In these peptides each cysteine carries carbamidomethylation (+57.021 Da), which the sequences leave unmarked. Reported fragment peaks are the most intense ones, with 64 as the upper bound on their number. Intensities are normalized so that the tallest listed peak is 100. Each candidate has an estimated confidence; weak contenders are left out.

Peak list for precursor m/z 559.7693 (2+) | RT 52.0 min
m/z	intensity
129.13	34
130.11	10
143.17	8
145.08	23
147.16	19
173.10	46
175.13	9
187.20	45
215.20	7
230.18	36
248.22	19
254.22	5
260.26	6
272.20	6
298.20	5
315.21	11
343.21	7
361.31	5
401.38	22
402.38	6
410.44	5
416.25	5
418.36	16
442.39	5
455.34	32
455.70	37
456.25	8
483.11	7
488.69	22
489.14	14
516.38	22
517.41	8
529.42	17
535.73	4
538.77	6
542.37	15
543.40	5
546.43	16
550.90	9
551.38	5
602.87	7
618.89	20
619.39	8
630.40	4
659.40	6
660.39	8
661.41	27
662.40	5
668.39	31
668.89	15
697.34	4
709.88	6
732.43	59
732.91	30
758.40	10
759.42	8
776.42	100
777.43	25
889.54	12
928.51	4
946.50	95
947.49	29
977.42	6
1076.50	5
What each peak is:
m/z 129.13: y1-H2O
m/z 145.08: a1
m/z 147.16: y1
m/z 173.10: b1
m/z 230.18: b2
m/z 248.22: y2
m/z 315.21: a3
m/z 343.21: b3
m/z 361.31: y3
m/z 401.38: y4-NH3
m/z 402.38: y4-NH3 13C
m/z 418.36: y4
m/z 529.42: y5-NH3
m/z 546.43: y5
m/z 550.90: prec-H2O^2
m/z 661.41: y6
m/z 662.40: y6 13C
m/z 758.40: b7 or y7-H2O
m/z 776.42: y7
m/z 777.43: y7 13C
m/z 889.54: y8
m/z 928.51: y9-H2O
m/z 946.50: y9
m/z 947.49: y9 13C
Peptide call: (+43.01)-EGLDDQGLTK 0.90
Modified residues: carbamylation on the N-terminus
Molecular formula: C45H75N13O20
Calculated mass: 1117.5251 Da
From protein: Polypyrimidine tract-binding protein 2 (PTBP2, Q9UKA9)
Location: 420-429
Measured neutral mass: 1117.524 Da
Stretches of unproven order: none

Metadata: The biological source of the sample is Homo sapiens. Cleaved with trypsin. Instrument and fragmentation method: Orbitrap Fusion Lumos, HCD. Fragments were measured at unit resolution, so match them within 0.5 m/z.